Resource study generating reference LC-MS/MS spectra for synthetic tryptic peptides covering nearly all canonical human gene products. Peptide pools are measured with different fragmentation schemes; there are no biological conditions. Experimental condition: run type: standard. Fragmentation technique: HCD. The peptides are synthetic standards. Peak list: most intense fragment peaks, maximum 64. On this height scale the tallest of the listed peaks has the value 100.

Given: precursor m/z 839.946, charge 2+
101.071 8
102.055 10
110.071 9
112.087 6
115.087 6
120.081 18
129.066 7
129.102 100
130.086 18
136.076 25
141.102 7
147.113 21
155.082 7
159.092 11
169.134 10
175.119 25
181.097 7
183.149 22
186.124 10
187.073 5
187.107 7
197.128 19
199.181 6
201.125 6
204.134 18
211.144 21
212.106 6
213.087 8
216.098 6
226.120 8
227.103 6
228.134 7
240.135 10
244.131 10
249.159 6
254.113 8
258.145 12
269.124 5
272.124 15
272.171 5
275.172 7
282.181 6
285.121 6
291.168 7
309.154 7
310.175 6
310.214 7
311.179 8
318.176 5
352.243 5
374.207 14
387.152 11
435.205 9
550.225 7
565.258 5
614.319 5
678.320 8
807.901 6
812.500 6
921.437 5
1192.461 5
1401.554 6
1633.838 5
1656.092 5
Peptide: VPLYLNTSLKDC(+57.02)AGK
P(correct): 99%
Modifications: carbamidomethylation on C12
Calculated monoisotopic mass: 1677.8760 Da
Intensity explained: 43%
Bonds covered: 8 of 14
Precursor neutral mass: 1677.877 Da
Matched peaks:
- y1-H2O, 129.102
- Imm-Y, 136.076
- y1, 147.113
- b2, 197.128
- y1-NH3, 130.086
- y2, 204.134
- internal PLY, 374.207
- y3-NH3, 258.145
- a2, 169.134
- y2-H2O, 186.124
- y4, 435.205
- y6, 678.320
- y2-NH3, 187.107
- b3, 310.214
- y3, 275.172
- y5, 550.225